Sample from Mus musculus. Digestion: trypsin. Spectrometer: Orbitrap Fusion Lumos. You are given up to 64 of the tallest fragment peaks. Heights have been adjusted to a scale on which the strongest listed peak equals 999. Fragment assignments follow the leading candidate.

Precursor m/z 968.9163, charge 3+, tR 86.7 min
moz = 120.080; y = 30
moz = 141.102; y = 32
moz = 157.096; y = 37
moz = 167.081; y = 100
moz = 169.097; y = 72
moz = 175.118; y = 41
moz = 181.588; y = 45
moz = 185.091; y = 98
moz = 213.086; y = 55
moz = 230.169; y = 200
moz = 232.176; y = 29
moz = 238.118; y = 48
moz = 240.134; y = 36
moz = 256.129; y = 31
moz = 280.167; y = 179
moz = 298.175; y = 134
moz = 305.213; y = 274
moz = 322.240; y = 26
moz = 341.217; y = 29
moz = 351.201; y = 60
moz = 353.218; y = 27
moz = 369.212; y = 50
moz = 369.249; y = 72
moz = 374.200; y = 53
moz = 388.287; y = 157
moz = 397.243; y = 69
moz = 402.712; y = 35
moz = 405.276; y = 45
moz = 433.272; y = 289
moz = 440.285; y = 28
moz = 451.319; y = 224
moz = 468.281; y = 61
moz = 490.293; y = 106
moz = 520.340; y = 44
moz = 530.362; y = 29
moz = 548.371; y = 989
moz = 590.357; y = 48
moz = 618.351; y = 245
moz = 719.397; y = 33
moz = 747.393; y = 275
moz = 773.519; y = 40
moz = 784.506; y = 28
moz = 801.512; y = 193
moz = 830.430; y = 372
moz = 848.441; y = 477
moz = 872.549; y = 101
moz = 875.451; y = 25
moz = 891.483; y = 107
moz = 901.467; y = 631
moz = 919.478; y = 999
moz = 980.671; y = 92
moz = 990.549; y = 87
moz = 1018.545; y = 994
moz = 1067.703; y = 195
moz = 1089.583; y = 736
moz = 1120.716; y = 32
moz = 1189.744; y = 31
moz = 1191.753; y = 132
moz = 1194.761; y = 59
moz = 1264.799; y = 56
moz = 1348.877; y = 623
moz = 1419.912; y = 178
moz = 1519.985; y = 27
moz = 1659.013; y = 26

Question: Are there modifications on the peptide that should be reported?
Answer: Yes, the peptide is modified: a TMTpro tag on the N-terminus, a TMTpro tag on K18 and a TMTpro tag on K20.

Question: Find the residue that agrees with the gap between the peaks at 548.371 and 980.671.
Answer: The gap amounts to 432.300; the matching residue is lysine (K) with a TMTpro tag at residue mass 432.302.

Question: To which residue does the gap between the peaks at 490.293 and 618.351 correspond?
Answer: A difference of 128.058 is observed; it matches glutamine (Q), residue mass 128.059.

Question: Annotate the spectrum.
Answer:
y1	451.319
y2	548.371
y3	980.671
y4	1067.703
y7	1348.877
y8	1419.912
b1	433.272
b2	490.293
b3	618.351
b4	747.393
b5	848.441
b6	919.478
b7	1018.545
b8	1089.583
y2-H2O	530.362
b5-H2O	830.430
b6-H2O	901.467
a1	405.276
a3	590.357
a4	719.397
a6	891.483
a7	990.549
internal AP-CO	141.102
internal PS-CO	157.096
internal PS-H2O	167.081
internal AP	169.097
internal PS	185.091
internal APS-H2O	238.118
internal APA	240.134
internal APS	256.129
internal PSL-H2O	280.167
internal PSL	298.175
internal APAL	353.218
internal APSL	369.212
internal PSLV	397.243
internal PSLVA	468.281
internal SK[TMTpro]	520.340
internal PALSK[TMTpro]	801.512
tag ion	305.213

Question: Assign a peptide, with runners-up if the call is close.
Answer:
#1 [TMTpro]-QGQETAVAPSLVAPALSK[TMTpro]PK[TMTpro], probability 0.99

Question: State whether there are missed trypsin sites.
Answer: No missed sites.

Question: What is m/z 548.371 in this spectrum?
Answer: The annotation at m/z 548.371 is y2, which stands for the last 2 residues (PK), charge 1+.

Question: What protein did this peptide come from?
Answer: Microtubule-associated protein RP/EB family member 1 (Mapre1, Q61166), residues 131 to 150.